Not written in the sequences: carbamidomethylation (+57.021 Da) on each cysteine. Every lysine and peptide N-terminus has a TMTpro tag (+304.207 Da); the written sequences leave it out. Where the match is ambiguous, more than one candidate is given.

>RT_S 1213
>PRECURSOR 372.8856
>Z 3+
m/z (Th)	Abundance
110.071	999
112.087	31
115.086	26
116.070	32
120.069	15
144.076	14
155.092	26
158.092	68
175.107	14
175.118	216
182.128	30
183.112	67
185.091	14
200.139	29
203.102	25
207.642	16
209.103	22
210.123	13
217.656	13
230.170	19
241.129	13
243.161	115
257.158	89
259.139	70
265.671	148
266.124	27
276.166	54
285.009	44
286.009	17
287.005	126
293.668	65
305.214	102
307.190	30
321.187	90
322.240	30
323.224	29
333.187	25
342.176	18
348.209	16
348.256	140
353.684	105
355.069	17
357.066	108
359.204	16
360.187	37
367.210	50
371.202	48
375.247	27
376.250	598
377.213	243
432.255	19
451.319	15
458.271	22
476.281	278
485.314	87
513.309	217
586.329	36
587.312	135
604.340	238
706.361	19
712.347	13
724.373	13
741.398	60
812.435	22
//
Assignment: AHQVTTR
Probability: 99%
Theoretical neutral mass: 1115.6372 Da; Explained intensity: 76%; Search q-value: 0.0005; Protein: Dynamin-like GTPase OPA1, mitochondrial (OPA1, O60313); Taxon: Homo sapiens; Residues the ladder does not order: none
Peak annotations: {"110.071": "imm(H)", "376.250": "b1", "476.281": "y4", "377.213": "y3", "604.340": "y5", "513.309": "b2", "175.118": "y1", "348.256": "a1", "587.312": "y5-NH3", "305.214": "whole tag", "321.187": "b3++", "257.158": "b2++", "485.314": "a2", "259.139": "y2-NH3", "158.092": "y1-NH3", "293.668": "y5-H2O++", "741.398": "y6", "276.166": "y2", "367.210": "prec-NH3+++", "371.202": "y6++", "360.187": "y3-NH3", "586.329": "y5-H2O", "112.087": "imm(R-NH3)", "266.124": "int. HQ", "203.102": "int. TT", "458.271": "y4-H2O", "359.204": "y3-H2O", "175.107": "int. TT-CO", "185.091": "int. TT-H2O", "724.373": "y6-NH3"}

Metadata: Sample organism: Homo sapiens. Protease for the digest: trypsin. Tandem mass spectra were obtained on Orbitrap Exploris 480 by means of HCD fragmentation.